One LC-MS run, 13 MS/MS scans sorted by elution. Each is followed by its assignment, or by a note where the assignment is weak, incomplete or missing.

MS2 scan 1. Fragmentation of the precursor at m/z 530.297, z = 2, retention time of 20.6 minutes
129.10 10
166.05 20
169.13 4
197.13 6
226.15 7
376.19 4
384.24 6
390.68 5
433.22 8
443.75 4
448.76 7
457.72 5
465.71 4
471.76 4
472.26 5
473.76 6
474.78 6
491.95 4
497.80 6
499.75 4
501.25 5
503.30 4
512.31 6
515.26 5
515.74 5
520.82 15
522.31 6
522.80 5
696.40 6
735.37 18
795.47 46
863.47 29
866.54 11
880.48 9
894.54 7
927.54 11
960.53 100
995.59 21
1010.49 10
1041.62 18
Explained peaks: 166.05 -> y1, 169.13 -> a2, 197.13 -> b2, 226.15 -> int PK, 471.76 -> y8-H2O^2, 696.40 -> int PKDKNL, 735.37 -> y6, 795.47 -> b7, 863.47 -> y7, 866.54 -> a8, 894.54 -> b8, 960.53 -> y8
Peptide call: VPKDKNLVM[Oxidation]
Estimated confidence: 95%
Calculated monoisotopic mass: 1058.5794 Da | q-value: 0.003

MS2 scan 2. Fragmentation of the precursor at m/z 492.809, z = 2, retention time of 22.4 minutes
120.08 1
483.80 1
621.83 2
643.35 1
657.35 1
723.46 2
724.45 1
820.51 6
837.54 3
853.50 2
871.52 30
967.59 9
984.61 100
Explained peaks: 483.80 -> prec-H2O^2, 723.46 -> y6-NH3, 820.51 -> y7-NH3, 837.54 -> y7, 853.50 -> b7, 984.61 -> prec
Peptide call: FPAKRPRL
Estimated confidence: 90%
Calculated monoisotopic mass: 983.6029 Da | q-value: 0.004

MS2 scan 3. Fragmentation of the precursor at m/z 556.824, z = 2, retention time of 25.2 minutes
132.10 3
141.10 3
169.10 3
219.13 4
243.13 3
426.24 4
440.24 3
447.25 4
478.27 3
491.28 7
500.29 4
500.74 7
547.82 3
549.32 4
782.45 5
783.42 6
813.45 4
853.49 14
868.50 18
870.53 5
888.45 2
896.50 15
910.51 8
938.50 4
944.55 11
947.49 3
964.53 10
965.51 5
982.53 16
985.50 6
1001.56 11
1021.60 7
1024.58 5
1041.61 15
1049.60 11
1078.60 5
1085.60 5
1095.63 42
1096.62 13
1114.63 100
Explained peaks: 132.10 -> y1, 141.10 -> a2, 169.10 -> b2, 243.13 -> y2-NH3, 491.28 -> b9^2, 547.82 -> prec-H2O^2, 782.45 -> b7, 853.49 -> b8, 944.55 -> y8, 964.53 -> b9-NH3, 1024.58 -> y9-NH3, 1041.61 -> y9
Peptide call: APSKREIAQL
Estimated confidence: 95%
Calculated monoisotopic mass: 1111.6350 Da | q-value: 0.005

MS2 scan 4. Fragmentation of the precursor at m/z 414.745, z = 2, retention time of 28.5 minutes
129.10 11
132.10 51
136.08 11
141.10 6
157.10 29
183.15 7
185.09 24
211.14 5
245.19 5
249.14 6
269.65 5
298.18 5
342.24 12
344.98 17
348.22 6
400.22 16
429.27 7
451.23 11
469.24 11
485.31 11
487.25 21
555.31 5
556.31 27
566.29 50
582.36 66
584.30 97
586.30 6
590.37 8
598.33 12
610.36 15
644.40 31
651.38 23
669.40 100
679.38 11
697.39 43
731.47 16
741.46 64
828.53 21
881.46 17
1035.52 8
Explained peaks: 132.10 -> y1, 157.10 -> a2, 183.15 -> int PI-CO, 185.09 -> b2, 211.14 -> int PI, 245.19 -> y2, 298.18 -> int SPI, 342.24 -> y3, 400.22 -> b4, 429.27 -> y4, 469.24 -> b5-H2O, 487.25 -> b5, 556.31 -> a6, 566.29 -> b6-H2O, 584.30 -> b6, 610.36 -> int PSKSPI, 644.40 -> y6, 679.38 -> b7-H2O, 697.39 -> b7, 741.46 -> y7
Peptide call: SPSKSPIL
Estimated confidence: 95%
Calculated monoisotopic mass: 827.4753 Da | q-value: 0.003

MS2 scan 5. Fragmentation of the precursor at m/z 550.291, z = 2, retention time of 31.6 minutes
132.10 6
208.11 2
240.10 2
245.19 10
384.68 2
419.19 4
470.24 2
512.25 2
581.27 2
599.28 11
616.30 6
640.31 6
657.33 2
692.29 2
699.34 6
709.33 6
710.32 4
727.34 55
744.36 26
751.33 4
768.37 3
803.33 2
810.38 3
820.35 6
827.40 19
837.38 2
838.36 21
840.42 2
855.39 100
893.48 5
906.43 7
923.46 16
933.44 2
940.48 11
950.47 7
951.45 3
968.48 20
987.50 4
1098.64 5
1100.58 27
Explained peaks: 132.10 -> y1, 245.19 -> y2, 419.19 -> b7-H2O^2, 512.25 -> int PREE, 581.27 -> b5-H2O, 599.28 -> b5, 640.31 -> int PREEQ, 699.34 -> a6, 709.33 -> b6-H2O, 710.32 -> b6-NH3, 727.34 -> b6, 768.37 -> int PREEQQ, 827.40 -> a7, 837.38 -> b7-H2O, 838.36 -> b7-NH3, 855.39 -> b7, 940.48 -> a8, 950.47 -> b8-H2O, 951.45 -> b8-NH3, 968.48 -> b8
Peptide call: SPREEQQLL
Estimated confidence: 95%
Calculated monoisotopic mass: 1098.5669 Da | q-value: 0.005

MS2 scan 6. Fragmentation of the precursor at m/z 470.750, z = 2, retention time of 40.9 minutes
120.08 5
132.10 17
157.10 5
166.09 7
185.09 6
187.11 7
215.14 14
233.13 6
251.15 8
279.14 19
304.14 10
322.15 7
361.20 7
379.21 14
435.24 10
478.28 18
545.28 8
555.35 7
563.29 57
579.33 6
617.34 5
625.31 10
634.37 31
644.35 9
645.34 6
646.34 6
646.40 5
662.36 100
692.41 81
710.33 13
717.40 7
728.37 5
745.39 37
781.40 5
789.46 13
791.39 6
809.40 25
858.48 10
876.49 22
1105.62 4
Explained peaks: 132.10 -> y1, 157.10 -> a2, 185.09 -> b2, 215.14 -> y2-CH4SO, 251.15 -> int HL, 279.14 -> y2, 304.14 -> b3-H2O, 322.15 -> b3, 379.21 -> int HLQ, 435.24 -> b4, 478.28 -> int HLQV, 545.28 -> b5-H2O, 555.35 -> y5-CH4SO, 563.29 -> b5, 634.37 -> a6, 644.35 -> b6-H2O, 645.34 -> b6-NH3, 662.36 -> b6, 692.41 -> y6-CH4SO, 745.39 -> b7-CH4SO, 781.40 -> a7, 789.46 -> y7-CH4SO, 791.39 -> b7-H2O, 809.40 -> b7
Peptide call: SPHLQVM[Oxidation]L
Estimated confidence: 98%
Calculated monoisotopic mass: 939.4848 Da | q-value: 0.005

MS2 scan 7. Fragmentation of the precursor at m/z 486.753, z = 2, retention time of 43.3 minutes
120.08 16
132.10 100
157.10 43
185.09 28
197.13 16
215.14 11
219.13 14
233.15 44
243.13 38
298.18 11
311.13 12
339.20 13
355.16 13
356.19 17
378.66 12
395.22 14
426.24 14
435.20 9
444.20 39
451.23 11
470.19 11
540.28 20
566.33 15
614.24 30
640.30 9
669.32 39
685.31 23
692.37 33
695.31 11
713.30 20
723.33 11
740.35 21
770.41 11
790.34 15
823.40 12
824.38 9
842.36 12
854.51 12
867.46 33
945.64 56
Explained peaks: 132.10 -> y1, 157.10 -> a2, 185.09 -> b2, 215.14 -> y2-H2O, 233.15 -> y2, 298.18 -> b3, 339.20 -> int PLQ, 356.19 -> int LQN, 426.24 -> b4, 540.28 -> b5, 669.32 -> b6, 723.33 -> b7-NH3, 740.35 -> b7, 770.41 -> y7-H2O, 823.40 -> b8-H2O, 824.38 -> b8-NH3, 867.46 -> y8-H2O
Peptide call: SPLQNEATL
Estimated confidence: 90%
Close rivals: QPLSENATL [10%]
The fragments do not clearly separate these candidates.
Calculated monoisotopic mass: 971.4924 Da | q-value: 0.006

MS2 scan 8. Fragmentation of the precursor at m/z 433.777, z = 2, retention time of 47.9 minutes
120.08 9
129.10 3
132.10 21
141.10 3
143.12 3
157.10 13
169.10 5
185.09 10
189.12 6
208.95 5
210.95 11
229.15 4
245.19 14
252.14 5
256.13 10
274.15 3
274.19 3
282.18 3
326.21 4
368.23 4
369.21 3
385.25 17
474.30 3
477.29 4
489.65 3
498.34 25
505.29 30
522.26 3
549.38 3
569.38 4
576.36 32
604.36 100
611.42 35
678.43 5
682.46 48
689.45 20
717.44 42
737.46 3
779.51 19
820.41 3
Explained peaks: 132.10 -> y1, 141.10 -> int PA-CO, 157.10 -> a2, 169.10 -> int PA, 185.09 -> b2, 256.13 -> b3, 282.18 -> int PAI, 368.23 -> b7^2, 369.21 -> b4, 385.25 -> y3, 498.34 -> y4, 611.42 -> y5, 682.46 -> y6, 717.44 -> b7-H2O, 779.51 -> y7
Peptide call: SPAILPRL
Estimated confidence: 85%
Close rivals: PSALLRPL [10%]
The fragments do not clearly separate these candidates.
Calculated monoisotopic mass: 865.5385 Da | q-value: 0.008

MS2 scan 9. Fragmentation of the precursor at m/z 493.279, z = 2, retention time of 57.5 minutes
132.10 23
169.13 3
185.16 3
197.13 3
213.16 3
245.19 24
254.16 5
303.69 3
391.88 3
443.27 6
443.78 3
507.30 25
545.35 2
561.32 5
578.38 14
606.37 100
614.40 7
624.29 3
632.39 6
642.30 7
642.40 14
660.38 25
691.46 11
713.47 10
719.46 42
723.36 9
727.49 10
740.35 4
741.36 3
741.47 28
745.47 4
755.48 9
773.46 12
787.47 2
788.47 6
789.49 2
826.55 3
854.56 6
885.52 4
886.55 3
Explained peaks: -
Peptide call: no confident match

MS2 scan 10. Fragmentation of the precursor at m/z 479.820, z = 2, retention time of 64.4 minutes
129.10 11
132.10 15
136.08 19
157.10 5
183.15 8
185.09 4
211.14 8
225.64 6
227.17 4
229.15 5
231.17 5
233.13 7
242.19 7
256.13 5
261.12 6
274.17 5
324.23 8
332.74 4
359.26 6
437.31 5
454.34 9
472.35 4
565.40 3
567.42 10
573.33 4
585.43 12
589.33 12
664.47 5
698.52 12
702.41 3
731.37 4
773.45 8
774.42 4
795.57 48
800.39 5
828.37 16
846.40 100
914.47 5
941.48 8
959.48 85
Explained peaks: 132.10 -> y1, 136.08 -> imm Y, 231.17 -> y2, 233.13 -> a2, 261.12 -> b2, 324.23 -> int PLL, 359.26 -> y3, 437.31 -> int PLLL, 454.34 -> y4-H2O, 472.35 -> y4, 565.40 -> int PLLLK, 585.43 -> y5, 664.47 -> int PLLLKV, 698.52 -> y6, 795.57 -> y7
Peptide call: YPLLLKVL
Estimated confidence: 99%
Calculated monoisotopic mass: 957.6263 Da | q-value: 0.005

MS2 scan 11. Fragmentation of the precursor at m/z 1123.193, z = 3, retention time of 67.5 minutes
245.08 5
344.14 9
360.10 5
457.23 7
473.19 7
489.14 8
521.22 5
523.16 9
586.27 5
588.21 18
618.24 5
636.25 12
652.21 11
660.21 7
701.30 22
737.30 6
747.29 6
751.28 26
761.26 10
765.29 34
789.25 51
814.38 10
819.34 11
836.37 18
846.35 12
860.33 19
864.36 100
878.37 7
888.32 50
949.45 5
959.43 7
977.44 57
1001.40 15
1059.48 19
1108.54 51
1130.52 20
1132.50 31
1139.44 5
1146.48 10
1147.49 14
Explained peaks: -
Peptide call: none found

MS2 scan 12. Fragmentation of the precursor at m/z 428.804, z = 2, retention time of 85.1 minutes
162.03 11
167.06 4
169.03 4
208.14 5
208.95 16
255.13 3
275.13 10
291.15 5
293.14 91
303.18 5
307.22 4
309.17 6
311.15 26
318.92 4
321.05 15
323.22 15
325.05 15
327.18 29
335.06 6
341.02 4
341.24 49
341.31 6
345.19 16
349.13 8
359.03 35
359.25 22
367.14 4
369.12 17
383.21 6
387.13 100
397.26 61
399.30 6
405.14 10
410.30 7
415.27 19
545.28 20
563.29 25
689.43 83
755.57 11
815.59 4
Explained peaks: -
Peptide call: unidentified

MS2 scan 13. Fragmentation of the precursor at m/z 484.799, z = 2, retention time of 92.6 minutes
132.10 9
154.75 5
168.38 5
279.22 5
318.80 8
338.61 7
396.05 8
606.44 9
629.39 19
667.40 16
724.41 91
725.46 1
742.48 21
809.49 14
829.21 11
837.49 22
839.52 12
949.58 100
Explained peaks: -
Peptide call: none found

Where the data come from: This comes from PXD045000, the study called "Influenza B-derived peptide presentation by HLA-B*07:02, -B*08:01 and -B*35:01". This sample is of Homo sapiens origin. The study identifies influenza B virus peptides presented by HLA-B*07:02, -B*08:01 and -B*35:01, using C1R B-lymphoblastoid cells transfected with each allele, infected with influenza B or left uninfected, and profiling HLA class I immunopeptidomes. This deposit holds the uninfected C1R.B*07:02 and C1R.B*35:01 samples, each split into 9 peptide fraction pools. Cryomilled cell lysis, HLA-I immunoaffinity purification with W6/32, acid elution, RP-HPLC fractionation pooled into 9 pools, iRT peptides spiked; DDA LC-MS/MS on Q Exactive Plus. Experimental condition: strain: C1R.B*07:02; material: B-lymphoblastoid cells; genotype: transfected with HLA-B*07:02; treatment: uninfected; extract: HLA class I peptides immunopurified with W6/32 antibody; fraction: pool 3. Digestion protocol: none (no protease).